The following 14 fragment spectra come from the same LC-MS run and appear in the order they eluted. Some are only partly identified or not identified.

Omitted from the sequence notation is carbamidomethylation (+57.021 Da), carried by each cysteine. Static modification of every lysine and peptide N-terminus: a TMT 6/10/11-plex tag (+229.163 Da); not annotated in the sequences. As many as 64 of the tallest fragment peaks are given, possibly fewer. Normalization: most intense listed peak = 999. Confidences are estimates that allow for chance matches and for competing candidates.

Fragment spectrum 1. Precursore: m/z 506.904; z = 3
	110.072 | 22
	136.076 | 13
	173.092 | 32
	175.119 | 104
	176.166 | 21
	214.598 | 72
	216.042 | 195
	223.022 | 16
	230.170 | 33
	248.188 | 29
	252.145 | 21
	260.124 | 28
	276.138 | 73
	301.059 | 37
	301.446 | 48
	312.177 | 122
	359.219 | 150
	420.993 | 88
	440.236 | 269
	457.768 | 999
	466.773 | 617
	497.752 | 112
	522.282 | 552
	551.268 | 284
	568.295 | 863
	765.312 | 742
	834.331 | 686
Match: EYY(+79.97)SVQQHR
Reliability: good
Not ruled out: none close
Explained peaks:
  175.119 y1
  312.177 y2
  440.236 y3
  568.295 y4
  359.219 b1
  522.282 b2
  765.312 b3
  551.268 y4-NH3
  276.138 y4-NH3++
  834.331 b4-H2O
  110.072 imm. H
  136.076 imm. Y
  216.042 imm. Y(ph)
  230.170 intact tag

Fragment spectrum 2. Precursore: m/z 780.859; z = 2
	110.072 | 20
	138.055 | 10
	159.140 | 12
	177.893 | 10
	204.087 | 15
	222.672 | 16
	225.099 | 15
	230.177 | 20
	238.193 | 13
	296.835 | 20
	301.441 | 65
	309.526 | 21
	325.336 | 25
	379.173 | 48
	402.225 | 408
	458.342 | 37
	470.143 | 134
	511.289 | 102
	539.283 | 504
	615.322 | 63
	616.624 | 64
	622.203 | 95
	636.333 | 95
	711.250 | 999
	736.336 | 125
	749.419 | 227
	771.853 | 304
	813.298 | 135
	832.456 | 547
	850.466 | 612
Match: GDHPLTPGSHY(+79.97)A
Reliability: firm
Not ruled out: none close
Explained peaks:
  470.143 y3
  711.250 y6
  402.225 b2
  539.283 b3
  636.333 b4
  749.419 b5
  850.466 b6
  736.336 b11++
  832.456 b6-H2O
  511.289 a3
  771.853 precursor-H2O++
  225.099 internal SH
  379.173 internal PGSH
  622.203 internal PGSHY(+79.97)
  110.072 imm. H

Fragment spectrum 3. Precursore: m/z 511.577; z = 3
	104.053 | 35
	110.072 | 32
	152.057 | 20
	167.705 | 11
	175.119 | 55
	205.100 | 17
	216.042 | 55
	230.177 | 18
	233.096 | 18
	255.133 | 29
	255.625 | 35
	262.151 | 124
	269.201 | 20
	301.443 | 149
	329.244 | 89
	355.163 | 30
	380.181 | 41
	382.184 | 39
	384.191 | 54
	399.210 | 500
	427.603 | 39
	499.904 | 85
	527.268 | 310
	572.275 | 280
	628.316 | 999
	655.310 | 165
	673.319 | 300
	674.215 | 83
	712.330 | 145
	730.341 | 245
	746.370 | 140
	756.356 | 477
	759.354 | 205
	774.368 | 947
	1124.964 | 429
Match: VY(+79.97)TTMTQHSR
Reliability: firm
Not ruled out: none close
Explained peaks:
  175.119 y1
  262.151 y2
  399.210 y3
  527.268 y4
  628.316 y5
  759.354 y6
  380.181 y6++
  329.244 b1
  572.275 b2
  673.319 b3
  774.368 b4
  382.184 y3-NH3
  255.133 y4-H2O++
  255.625 y4-NH3++
  655.310 b3-H2O
  756.356 b4-H2O
  746.370 a4
  205.100 internal TM-CO
  233.096 internal TM
  104.053 imm. M
  110.072 imm. H
  216.042 imm. Y(ph)

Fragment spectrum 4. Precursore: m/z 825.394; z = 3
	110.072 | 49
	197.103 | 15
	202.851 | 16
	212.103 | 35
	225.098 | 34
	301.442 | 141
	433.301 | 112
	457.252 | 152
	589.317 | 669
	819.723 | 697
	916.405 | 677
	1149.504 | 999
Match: GSSQPNLSTSHSEQEY(+79.97)GK
Reliability: tentative
Not ruled out: none close
Explained peaks:
  433.301 y2
  1149.504 y7
  589.317 b4
  916.405 y5-NH3
  819.723 precursor-NH3+++
  197.103 internal SH-CO
  212.103 internal PN
  225.098 internal SH
  110.072 imm. H

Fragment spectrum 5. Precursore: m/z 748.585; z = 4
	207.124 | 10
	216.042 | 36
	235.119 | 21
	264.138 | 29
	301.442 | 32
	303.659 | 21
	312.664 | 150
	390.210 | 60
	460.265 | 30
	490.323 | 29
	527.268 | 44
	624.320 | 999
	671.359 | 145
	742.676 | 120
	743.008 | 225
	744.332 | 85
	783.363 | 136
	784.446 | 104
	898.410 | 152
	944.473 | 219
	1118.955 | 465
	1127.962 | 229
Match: ETPNICPHSGENTEY(+79.97)DTIPHTNR
Reliability: good
Not ruled out: none close
Explained peaks:
  390.210 y3
  527.268 y4
  264.138 y4++
  624.320 y5
  312.664 y5++
  460.265 b2
  671.359 b4
  784.446 b5
  944.473 b6
  783.363 b12++
  898.410 b14++
  1127.962 b17++
  303.659 y5-H2O++
  1118.955 b17-H2O++
  744.332 precursor-NH3++++
  207.124 internal PH-CO
  235.119 internal PH
  216.042 imm. Y(ph)

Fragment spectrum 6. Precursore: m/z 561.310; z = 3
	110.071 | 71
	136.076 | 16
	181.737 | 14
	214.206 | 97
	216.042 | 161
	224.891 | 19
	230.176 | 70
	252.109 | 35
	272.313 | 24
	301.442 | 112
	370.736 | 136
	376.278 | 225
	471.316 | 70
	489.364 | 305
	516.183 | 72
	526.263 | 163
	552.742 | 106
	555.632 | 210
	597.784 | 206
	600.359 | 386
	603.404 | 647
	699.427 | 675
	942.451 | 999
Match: IGAEVY(+79.97)HNLK
Reliability: firm
Not ruled out: none close
Explained peaks:
  376.278 y1
  489.364 y2
  603.404 y3
  370.736 y4++
  471.316 b3
  600.359 b4
  699.427 b5
  942.451 b6
  555.632 precursor-NH3+++
  252.109 internal HN
  110.071 imm. H
  136.076 imm. Y
  216.042 imm. Y(ph)

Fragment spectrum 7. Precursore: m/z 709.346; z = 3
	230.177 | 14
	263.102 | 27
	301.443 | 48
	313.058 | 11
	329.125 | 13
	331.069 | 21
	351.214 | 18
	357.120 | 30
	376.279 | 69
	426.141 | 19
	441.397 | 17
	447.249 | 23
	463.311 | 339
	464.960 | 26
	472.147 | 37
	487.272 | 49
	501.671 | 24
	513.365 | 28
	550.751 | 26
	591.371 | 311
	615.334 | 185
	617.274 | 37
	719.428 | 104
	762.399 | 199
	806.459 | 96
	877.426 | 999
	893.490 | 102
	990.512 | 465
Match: AADQFDIY(+79.97)SSQQSK
Reliability: firm
Not ruled out: none close
Explained peaks:
  376.279 y1
  463.311 y2
  591.371 y3
  719.428 y4
  806.459 y5
  893.490 y6
  447.249 y6++
  487.272 b3
  615.334 b4
  762.399 b5
  877.426 b6
  990.512 b7
  351.214 y4-H2O++
  263.102 internal FD
  313.058 internal Y(+79.97)S-H2O
  329.125 internal IY(+79.97)-CO
  331.069 internal Y(+79.97)S
  357.120 internal IY(+79.97)
  472.147 internal DIY(+79.97)

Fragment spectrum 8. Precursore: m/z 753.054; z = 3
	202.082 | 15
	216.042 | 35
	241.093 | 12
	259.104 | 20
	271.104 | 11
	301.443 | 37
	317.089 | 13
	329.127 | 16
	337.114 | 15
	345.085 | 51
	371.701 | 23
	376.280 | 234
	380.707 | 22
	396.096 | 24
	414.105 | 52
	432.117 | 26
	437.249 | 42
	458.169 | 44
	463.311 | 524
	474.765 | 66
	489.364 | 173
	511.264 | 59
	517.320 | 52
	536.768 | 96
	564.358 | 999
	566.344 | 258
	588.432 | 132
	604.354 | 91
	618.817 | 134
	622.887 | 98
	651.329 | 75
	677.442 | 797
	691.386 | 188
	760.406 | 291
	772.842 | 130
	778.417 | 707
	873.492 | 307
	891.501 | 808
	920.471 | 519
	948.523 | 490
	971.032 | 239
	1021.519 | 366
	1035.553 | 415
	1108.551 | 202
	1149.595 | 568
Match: SLSSSSIGSNSTY(+79.97)LTSK
Reliability: firm
Not ruled out: none close
Explained peaks:
  376.280 y1
  463.311 y2
  564.358 y3
  677.442 y4
  920.471 y5
  1021.519 y6
  511.264 y6++
  1108.551 y7
  517.320 b3
  604.354 b4
  691.386 b5
  778.417 b6
  891.501 b7
  948.523 b8
  1035.553 b9
  1149.595 b10
  760.406 b6-H2O
  873.492 b7-H2O
  202.082 internal SN
  241.093 internal GSN-H2O
  259.104 internal GSN
  317.089 internal TY(+79.97)-CO
  345.085 internal TY(+79.97)
  414.105 internal STY(+79.97)-H2O
  432.117 internal STY(+79.97)
  458.169 internal TY(+79.97)L
  216.042 imm. Y(ph)

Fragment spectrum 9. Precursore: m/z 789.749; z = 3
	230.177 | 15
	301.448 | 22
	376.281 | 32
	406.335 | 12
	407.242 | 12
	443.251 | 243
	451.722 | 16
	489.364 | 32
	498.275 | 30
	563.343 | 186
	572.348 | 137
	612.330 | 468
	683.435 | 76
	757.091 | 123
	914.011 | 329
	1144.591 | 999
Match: SGS(+79.97)PKLDPSEVY(+79.97)LK
Reliability: fair
Not ruled out: S(+79.97)GSPKLDPSEVY(+79.97)LK, speculative
Explained peaks (best match):
  376.281 y1
  489.364 y2
  1144.591 y7
  914.011 y11++
  498.275 b5++
  612.330 b7++
  443.251 b3-H3PO4
  563.343 b7-H3PO4++
  757.091 precursor-H3PO4+++
  683.435 internal PKLD

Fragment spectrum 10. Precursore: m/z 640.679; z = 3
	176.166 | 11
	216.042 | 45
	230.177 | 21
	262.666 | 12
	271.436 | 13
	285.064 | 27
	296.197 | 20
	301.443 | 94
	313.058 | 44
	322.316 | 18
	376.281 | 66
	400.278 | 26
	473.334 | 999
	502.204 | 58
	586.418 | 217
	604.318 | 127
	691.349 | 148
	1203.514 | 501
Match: ASSESSY(+79.97)LSILPK
Reliability: fair
Not ruled out: ASSESSYLS(+79.97)ILPK, speculative
Explained peaks (best match):
  376.281 y1
  473.334 y2
  586.418 y3
  604.318 b4
  691.349 b5
  1203.514 b9-H2O
  216.042 imm. Y(ph)

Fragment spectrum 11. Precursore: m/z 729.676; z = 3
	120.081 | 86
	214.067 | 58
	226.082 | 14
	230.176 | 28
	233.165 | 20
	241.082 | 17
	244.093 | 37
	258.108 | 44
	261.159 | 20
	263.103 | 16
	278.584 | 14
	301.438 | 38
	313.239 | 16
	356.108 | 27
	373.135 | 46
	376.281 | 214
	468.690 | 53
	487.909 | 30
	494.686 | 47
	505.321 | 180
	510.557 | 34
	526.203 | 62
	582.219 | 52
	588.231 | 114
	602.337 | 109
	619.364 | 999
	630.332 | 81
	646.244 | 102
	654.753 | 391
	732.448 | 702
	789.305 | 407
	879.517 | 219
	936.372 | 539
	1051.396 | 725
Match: DY(+79.97)SNFDQEFLNEK
Reliability: firm
Not ruled out: none close
Explained peaks:
  376.281 y1
  505.321 y2
  619.364 y3
  732.448 y4
  879.517 y5
  588.231 b2
  789.305 b4
  936.372 b5
  1051.396 b6
  602.337 y3-NH3
  233.165 internal FL-CO
  244.093 internal DQ
  258.108 internal QE
  261.159 internal FL
  263.103 internal FD
  373.135 internal DQE
  120.081 imm. F

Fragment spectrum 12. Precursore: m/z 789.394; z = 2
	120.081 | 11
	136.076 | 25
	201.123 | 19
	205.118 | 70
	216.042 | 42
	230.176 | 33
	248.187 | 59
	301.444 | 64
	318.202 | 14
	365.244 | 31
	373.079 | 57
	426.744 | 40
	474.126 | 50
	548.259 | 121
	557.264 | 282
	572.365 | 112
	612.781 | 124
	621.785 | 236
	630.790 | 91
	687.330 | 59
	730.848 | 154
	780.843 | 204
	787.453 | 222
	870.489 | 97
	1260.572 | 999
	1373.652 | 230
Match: VSGVGGTTY(+79.97)EISV
Reliability: good
Not ruled out: none close
Explained peaks:
  205.118 y2
  318.202 y3
  572.365 b4
  787.453 b7
  1260.572 b10
  1373.652 b11
  870.489 b8-H2O
  201.123 internal IS
  373.079 internal Y(+79.97)E
  474.126 internal TY(+79.97)E
  136.076 imm. Y
  216.042 imm. Y(ph)

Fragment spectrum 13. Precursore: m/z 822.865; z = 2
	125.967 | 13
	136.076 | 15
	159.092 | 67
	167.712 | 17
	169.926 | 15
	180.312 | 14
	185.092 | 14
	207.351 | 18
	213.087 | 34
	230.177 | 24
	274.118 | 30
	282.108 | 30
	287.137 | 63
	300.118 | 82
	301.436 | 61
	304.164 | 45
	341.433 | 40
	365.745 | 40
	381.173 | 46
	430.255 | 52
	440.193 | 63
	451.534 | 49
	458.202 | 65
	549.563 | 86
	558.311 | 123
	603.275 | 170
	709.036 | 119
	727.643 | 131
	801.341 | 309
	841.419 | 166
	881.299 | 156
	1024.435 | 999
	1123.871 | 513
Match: AEQY(+79.97)PGSPDSWV
Reliability: good
Not ruled out: none close
Explained peaks:
  304.164 y2
  603.275 y5
  430.255 b2
  558.311 b3
  801.341 b4
  1024.435 b7-H2O
  185.092 internal SP
  213.087 internal PD
  274.118 internal SW
  282.108 internal SPD-H2O
  300.118 internal SPD
  136.076 imm. Y
  159.092 imm. W

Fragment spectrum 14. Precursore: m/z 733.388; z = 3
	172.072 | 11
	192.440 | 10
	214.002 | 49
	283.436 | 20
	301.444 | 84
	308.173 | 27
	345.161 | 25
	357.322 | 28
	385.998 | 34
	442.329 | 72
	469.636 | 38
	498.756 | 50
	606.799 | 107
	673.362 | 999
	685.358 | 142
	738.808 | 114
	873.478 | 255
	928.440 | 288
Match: LVY(+79.97)ENINGLSIPSASGVR
Reliability: good
Not ruled out: none close
Explained peaks:
  673.362 y7
  873.478 y9
  442.329 b2
  685.358 b3
  928.440 b5
  172.072 internal NG

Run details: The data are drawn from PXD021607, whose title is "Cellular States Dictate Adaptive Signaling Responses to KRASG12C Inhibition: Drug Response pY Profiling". Sampled organism(s): Homo sapiens. Sample conditions: material: KRAS G12C lung cancer cell lines; genotype: KRAS G12C; extract: phosphotyrosine peptide enrichment (anti-pY-1000 and IMAC). Proteins were digested with trypsin. Measured on Q Exactive.